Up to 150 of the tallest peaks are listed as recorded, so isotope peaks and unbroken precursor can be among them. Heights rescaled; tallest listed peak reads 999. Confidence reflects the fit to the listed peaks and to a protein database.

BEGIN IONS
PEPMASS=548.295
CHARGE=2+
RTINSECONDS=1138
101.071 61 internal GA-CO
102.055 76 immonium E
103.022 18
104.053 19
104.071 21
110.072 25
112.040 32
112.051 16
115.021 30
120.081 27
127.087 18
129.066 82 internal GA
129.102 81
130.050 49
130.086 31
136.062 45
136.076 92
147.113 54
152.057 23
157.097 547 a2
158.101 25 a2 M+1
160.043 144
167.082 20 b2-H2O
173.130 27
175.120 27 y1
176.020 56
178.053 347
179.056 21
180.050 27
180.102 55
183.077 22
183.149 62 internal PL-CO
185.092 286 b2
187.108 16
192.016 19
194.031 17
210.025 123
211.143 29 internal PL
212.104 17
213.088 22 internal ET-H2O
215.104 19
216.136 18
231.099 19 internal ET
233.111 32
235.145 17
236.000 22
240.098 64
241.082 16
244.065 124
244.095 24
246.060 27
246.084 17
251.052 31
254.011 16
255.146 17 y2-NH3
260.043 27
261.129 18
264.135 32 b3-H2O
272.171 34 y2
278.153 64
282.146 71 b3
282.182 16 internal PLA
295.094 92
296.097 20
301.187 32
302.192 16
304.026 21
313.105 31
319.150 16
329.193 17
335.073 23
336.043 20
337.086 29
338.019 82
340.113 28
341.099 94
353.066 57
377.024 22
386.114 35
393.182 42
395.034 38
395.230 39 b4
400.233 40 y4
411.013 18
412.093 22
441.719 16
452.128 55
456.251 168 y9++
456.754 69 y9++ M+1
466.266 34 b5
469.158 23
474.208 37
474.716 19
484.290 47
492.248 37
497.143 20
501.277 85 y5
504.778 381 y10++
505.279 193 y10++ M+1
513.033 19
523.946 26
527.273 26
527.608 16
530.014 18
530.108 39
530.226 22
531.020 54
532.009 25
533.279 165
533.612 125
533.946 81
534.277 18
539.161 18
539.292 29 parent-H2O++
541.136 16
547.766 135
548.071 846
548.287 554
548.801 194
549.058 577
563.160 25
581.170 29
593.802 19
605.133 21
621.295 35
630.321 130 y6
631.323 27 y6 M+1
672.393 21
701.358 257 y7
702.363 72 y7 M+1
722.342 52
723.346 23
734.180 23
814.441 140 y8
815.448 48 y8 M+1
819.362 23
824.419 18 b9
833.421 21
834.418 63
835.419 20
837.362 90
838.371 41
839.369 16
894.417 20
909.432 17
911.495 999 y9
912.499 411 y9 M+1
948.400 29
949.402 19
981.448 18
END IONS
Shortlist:
#1 SPPLAETGAPR (99%)
Modifications: none; Molecular formula: C47H78N14O16; Calculated monoisotopic mass: 1094.5720 Da; Share of listed intensity explained: 41%; Bond coverage: 9 of 10; Taxon: Homo sapiens; Neutral mass: 1094.575 Da; Cleavage: one end was not made by the enzyme; Residues the ladder does not order: G8-A9

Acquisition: The sample under study is from Homo sapiens. Sample conditions: genotype: wild type. Protein digestion was performed with trypsin. For these measurements the instrument was Orbitrap Exploris 480.